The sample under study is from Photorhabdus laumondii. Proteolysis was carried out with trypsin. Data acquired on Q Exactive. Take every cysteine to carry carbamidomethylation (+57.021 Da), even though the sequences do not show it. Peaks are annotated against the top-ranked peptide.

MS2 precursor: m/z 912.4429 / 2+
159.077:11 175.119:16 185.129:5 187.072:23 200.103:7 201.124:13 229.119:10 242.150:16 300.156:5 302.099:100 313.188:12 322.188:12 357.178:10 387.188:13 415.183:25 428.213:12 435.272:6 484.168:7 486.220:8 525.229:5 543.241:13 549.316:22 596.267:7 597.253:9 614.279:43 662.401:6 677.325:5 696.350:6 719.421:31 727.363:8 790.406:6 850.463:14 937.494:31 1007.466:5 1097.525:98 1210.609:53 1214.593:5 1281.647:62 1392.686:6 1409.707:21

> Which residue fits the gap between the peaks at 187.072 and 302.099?
The gap is 115.027, which matches aspartate (D), residue mass 115.027.

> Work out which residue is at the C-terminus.
Arginine (R).

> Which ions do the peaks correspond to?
{"175.119": "y1 +R", "322.188": "y2 +F", "435.272": "y3 +L", "549.316": "y4 +N", "662.401": "y5 +I", "719.421": "y6 +G", "850.463": "y7 +M", "937.494": "y8 +S", "1097.525": "y9 +C", "1210.609": "y10 +I", "1281.647": "y11 +A", "1409.707": "y12 +Q", "187.072": "b2 +DA", "302.099": "b3 +D", "415.183": "b4 +L", "543.241": "b5 +Q", "614.279": "b6 +A", "727.363": "b7 +I", "1392.686": "y12-NH3", "696.350": "y12-H2O++", "525.229": "b5-H2O", "596.267": "b6-H2O", "597.253": "b6-NH3", "159.077": "a2", "387.188": "a4", "185.129": "int AI", "200.103": "int QA", "201.124": "int DL-CO", "229.119": "int DL", "242.150": "int LQ", "300.156": "int ADL", "313.188": "int LQA", "357.178": "int DLQ", "428.213": "int ADLQ"}

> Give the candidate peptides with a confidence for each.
{"DADLQAICSMGINLFR": 0.99}